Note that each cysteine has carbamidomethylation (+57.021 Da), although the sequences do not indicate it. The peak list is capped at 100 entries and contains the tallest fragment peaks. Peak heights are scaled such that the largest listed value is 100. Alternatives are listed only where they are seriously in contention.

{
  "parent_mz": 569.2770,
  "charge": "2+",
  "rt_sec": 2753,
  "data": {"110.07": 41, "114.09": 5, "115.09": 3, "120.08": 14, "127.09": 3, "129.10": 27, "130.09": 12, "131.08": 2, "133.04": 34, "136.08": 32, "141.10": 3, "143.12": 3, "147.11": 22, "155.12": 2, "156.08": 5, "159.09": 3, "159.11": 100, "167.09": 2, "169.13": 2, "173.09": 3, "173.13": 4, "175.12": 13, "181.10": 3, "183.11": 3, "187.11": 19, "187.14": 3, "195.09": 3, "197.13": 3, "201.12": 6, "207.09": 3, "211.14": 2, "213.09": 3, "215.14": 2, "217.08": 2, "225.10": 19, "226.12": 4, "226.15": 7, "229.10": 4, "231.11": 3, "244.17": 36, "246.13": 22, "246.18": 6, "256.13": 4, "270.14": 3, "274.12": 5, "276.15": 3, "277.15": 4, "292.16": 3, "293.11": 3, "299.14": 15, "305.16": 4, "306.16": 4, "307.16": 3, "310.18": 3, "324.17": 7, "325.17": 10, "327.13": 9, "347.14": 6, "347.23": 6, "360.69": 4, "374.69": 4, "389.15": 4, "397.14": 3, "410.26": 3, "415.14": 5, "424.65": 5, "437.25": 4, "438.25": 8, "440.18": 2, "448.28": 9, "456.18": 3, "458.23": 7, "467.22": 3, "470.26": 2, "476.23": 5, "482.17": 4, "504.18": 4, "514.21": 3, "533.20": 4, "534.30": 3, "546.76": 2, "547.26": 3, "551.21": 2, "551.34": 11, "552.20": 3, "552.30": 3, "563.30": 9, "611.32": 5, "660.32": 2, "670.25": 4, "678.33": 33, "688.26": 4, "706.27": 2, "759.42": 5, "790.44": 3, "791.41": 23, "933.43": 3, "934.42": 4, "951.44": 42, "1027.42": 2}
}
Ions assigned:
159.11	a2
951.44	y8
133.04	imm. C(cam)
678.33	y6
129.10	y1-H2O
791.41	y7
147.11	y1
187.11	b2
130.09	y1-NH3
563.30	y5
448.28	y4
246.18	y2
347.14	b3
347.23	y3
476.23	y8(2+)
934.42	y8-NH3
504.18	CLDD internal
389.15	CLD internal
467.22	y8-H2O(2+)
933.43	y8-H2O
660.32	y6-H2O
Leading candidate: SVCLDDTTVK
Match confidence: 99%
Modifications: only the fixed ones
Calculated monoisotopic mass: 1136.5383 Da
Precursor error: +1.0 ppm
Intensity explained: 45%
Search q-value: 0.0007
Protein's organism: Bos taurus
Measured neutral mass: 1136.539 Da
Cleavage: one end was not made by the enzyme
Order not shown by the fragments: S1-V2

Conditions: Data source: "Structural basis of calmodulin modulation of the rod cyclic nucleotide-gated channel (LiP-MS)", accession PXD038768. Biological source: Bos taurus. Sample details: material: rod outer segment membranes. The protease used was trypsin. Instrument used: Orbitrap Exploris 480. Fragmentation used: HCD.